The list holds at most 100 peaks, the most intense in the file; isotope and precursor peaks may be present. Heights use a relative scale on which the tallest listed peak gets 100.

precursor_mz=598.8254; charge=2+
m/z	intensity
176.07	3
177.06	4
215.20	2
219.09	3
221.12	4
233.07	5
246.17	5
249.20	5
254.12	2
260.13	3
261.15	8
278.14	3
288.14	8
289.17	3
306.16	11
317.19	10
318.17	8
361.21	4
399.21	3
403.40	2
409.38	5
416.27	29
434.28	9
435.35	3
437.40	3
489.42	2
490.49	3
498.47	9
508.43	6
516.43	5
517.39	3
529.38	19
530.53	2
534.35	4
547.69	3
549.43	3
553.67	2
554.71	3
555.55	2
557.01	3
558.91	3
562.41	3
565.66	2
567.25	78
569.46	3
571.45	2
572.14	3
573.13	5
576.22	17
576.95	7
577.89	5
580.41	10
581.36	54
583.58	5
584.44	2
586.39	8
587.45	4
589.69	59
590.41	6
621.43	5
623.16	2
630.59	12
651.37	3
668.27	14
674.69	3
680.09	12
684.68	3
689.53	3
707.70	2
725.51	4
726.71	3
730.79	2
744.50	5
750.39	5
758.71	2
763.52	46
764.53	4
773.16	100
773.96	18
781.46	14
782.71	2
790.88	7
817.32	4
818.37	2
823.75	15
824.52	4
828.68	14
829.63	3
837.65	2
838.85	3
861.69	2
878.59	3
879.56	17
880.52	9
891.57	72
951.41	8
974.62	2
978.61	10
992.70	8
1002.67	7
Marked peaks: 246.17 y2 +AR, 317.19 y3 +A, 529.38 y5 +IV, 763.52 y7 +YA, 891.57 y8 +Q, 306.16 b2 +(cam)-FT, 434.28 b3 +Q, 668.27 b5 +YA, 781.46 b6 +I, 880.52 b7 +V, 974.62 y9-H2O, 288.14 b2-H2O, 580.41 b4-NH3, 651.37 b5-NH3, 177.06 a1, 278.14 a2, 416.27 y4 or b3-H2O, 589.69 prec-H2O 2+, 435.35 b3 13C, 530.53 y5 13C, 764.53 y7 13C
Hits:
- (cam)-FTQYAIVAAR (confidence 80%)

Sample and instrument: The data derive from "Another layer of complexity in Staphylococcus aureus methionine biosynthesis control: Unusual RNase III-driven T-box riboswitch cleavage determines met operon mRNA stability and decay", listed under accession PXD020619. Species of origin: Staphylococcus aureus subsp. aureus str. Newman. Recorded for this sample: strain: Newman; material: cells; medium: chemically defined medium without methionine; treatment: methionine addition after methionine deprivation; dose: 10 mM methionine; time: 60 min after methionine addition; method: Orbitrap Elite, label-free. The protein sample was treated with trypsin for digestion. Fragmentation used: CID. Fragment tolerance: 0.5 m/z.